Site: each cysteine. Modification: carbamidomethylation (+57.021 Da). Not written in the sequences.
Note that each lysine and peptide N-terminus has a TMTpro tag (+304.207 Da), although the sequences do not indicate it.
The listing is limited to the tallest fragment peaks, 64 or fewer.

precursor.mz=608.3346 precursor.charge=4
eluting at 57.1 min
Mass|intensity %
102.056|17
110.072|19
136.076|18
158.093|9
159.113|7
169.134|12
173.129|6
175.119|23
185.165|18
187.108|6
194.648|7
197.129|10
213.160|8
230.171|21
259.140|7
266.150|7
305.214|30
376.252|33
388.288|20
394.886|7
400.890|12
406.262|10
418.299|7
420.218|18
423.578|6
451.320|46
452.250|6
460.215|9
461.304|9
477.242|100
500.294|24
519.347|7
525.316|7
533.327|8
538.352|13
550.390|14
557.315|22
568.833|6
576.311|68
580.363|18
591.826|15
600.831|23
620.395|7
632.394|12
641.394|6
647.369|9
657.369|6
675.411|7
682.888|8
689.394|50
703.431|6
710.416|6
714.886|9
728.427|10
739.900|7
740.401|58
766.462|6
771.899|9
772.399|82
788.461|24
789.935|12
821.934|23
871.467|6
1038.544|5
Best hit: M[Oxidation]DKNSIDDVVLVGGSTR (firm, 99%)
Calculated mass: 2429.3081 Da; Intensity explained: 53%; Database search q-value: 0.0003; From protein: Heat shock 70 kDa protein 3 (HSP70-3, O65719); Protein's organism: Arabidopsis thaliana
Ions assigned: 175.119 y1; 420.218 y4; 477.242 y5; 576.311 y6; 689.394 y7; 788.461 y8; 452.250 b1; 500.294 b3^2; 557.315 b4^2; 600.831 b5^2; 657.369 b6^2; 714.886 b7^2; 772.399 b8^2; 821.934 b9^2; 871.467 b10^2; 158.093 y1-NH3; 259.140 y2-NH3; 460.215 y5-NH3; 591.826 b5-H2O^2; 185.165 internal-VL-CO; 213.160 internal-VL; 305.214 intact tag

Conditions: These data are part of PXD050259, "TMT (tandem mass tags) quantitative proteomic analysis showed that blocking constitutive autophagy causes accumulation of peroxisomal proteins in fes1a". Species of origin: Arabidopsis thaliana. enzyme=trypsin. For these measurements the instrument was Q Exactive HF and fragmentation was done by HCD.